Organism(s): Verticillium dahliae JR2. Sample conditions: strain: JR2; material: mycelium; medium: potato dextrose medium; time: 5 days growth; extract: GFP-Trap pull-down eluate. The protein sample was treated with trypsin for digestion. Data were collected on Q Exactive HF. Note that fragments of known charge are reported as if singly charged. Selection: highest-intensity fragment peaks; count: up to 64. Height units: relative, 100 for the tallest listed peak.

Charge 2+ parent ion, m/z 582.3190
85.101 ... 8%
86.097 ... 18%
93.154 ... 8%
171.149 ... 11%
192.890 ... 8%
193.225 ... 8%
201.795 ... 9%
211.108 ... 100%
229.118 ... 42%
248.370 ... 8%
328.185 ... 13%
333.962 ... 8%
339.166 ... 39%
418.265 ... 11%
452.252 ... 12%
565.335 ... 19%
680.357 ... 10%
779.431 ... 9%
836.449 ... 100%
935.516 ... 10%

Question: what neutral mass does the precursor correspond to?
Mass (neutral) 1162.623 Da, computed as (m/z − 1.00728) × 2.

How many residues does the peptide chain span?
Number of residues: 11.

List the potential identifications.
(ac)-SVVGVDFGTLK
ID confidence: 0.99

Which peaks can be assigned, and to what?
86.097 (imm(L/I)), 211.108 (b2-H2O), 229.118 (b2), 328.185 (b3), 418.265 (y4), 565.335 (y5), 680.357 (y6), 779.431 (y7), 836.449 (y8), 935.516 (y9)